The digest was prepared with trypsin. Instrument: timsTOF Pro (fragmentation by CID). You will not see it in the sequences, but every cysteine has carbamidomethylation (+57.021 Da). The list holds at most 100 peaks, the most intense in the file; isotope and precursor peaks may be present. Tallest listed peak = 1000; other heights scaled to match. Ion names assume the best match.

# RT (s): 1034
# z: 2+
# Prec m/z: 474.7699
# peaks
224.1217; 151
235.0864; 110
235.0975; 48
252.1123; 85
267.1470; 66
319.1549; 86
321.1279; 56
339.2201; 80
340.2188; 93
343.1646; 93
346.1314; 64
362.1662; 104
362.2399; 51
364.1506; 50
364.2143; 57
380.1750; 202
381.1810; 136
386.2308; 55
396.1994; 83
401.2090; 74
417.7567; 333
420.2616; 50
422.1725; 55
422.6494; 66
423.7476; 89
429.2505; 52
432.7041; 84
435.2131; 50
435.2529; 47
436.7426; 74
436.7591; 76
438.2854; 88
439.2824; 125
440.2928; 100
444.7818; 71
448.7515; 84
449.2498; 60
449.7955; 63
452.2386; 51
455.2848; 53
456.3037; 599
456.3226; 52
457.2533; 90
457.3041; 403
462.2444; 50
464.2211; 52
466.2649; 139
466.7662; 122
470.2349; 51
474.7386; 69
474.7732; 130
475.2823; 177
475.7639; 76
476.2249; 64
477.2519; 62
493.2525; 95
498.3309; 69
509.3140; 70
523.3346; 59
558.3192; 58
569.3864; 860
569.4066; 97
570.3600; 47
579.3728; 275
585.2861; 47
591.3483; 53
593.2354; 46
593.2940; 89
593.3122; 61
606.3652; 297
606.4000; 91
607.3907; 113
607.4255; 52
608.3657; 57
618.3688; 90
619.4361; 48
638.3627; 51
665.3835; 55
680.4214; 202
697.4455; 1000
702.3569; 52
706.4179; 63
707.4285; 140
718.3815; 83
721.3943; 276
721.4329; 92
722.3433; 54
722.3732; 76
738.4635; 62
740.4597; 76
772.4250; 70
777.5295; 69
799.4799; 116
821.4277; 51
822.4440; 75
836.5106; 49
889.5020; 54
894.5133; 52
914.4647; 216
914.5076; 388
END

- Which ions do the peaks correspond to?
  y4 (456.3037), y5 +L (569.3864), y6 +Q (697.4455), y7 2+ +H (417.7567), b2 +NH (252.1123), b3 +Q (380.1750), b4 +L (493.2525), y4-H2O (438.2854), y6-NH3 (680.4214), b2-NH3 (235.0864), b3-H2O (362.1662), prec-NH3 2+ (466.2649), prec-NH3 2+ isotope (466.7662)

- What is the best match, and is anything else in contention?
  NHQLPLAR, 95%

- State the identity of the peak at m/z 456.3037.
  Peak at m/z 456.3037, assigned y4: the last 4 residues (PLAR), charge 1+.

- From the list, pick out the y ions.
  y4, y5, y6 and y7.

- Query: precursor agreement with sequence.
  m/z calculated: 474.7723. Resulting error: -5.1 ppm.